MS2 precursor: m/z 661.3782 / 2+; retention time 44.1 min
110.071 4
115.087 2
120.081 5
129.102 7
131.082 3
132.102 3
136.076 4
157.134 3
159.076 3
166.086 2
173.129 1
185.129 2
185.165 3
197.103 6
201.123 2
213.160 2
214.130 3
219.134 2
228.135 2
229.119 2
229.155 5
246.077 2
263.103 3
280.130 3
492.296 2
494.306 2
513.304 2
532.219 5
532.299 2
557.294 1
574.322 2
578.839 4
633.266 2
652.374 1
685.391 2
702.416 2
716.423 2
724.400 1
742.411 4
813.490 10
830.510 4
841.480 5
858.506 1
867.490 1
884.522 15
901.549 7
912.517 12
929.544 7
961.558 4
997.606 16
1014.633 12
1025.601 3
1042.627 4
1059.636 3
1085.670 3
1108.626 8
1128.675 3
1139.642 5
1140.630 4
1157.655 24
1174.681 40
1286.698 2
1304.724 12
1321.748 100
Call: GRFGRKGVAINF
Match confidence: 99%
Lower-ranked matches: nothing close
Modified residues: none | Chemical formula: C60H96N20O14 | Calculated mass: 1320.7415 Da | Mass error: +0.3 ppm | Share of listed intensity explained: 51% | Organism: Homo sapiens | Order taken from the database: G1-R2, G4-R5, G7-V8
Fragment ions:
- 120.081: immonium F
- 166.086: y1
- 197.103: b2-NH3
- 214.130: b2
- 228.135: int. GVA
- 263.103: y2-NH3
- 280.130: y2
- 513.304: b10-NH3^2
- 557.294: b5-NH3
- 574.322: b5
- 578.839: b11^2
- 652.374: p-H2O^2
- 685.391: b6-NH3
- 702.416: b6
- 742.411: b7-NH3
- 830.510: a8
- 841.480: b8-NH3
- 858.506: b8
- 901.549: a9
- 912.517: b9-NH3
- 929.544: b9
- 961.558: y9
- 1014.633: a10
- 1025.601: b10-NH3
- 1042.627: b10
- 1108.626: y10
- 1139.642: b11-NH3
- 1321.748: p

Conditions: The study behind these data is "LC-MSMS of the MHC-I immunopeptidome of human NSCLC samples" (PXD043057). The sample was prepared from Homo sapiens. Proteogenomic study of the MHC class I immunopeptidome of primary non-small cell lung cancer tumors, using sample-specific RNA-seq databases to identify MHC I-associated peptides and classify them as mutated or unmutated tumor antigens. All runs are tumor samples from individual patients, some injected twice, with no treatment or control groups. Experimental condition: material: lung tumor tissue; clinical group: non-small cell lung carcinoma; extract: MHC class I immunoprecipitation (W6/32), eluted peptides. These are peptides measured without any protease digest. Which instrument? orbitrap.